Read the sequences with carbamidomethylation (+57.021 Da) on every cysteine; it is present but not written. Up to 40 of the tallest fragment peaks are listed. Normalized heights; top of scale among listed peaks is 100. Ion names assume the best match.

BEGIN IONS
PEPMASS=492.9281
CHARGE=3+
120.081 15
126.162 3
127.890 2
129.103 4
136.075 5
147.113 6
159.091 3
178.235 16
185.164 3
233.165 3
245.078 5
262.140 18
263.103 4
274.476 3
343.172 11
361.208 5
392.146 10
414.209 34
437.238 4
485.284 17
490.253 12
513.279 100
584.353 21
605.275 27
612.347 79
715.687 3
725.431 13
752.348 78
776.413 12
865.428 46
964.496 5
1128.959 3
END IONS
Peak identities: 147.113 = y1 +K | 262.140 = y2 +D | 361.208 = y3 +V | 490.253 = y4 +E | 605.275 = y5 +D | 752.348 = y6 +F | 865.428 = y7 +L | 964.496 = y8 +V | 343.172 = b3 +RAD | 414.209 = b4 +A | 513.279 = b5 +V | 612.347 = b6 +V | 725.431 = b7 +L | 129.103 = y1-H2O | 485.284 = a5 | 584.353 = a6 | 245.078 = int DE | 263.103 = int FD | 392.146 = int FDE | 120.081 = F immonium
First choice: RADAVVLFDEVDK
ID confidence: secure, 99%
PTMs: none | Molecular formula: C65H105N17O22 | Share of listed intensity explained: 89% | Backbone bonds with an ion: 10 of 12 | Source protein: Caseinolytic peptidase B protein homolog isoform X1 (LOC118263359, A0A2H1WSK3) | Location: 372-384 | Species: Spodoptera frugiperda | Observed mass: 1475.762 Da | Order not fixed by the main ion series: R1-D3

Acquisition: Organisms in this study: Spodoptera frugiperda and Trichoplusia ni. Recorded for this sample: strain: High Five; material: cells; extract: tryptic peptides, high pH reversed-phase prefractionated; method: MaxQuant Andromeda peak list, HCD FTMS. Peptides were generated by digestion with trypsin. Fragments with a clear isotope pattern were recalculated as singly charged ions.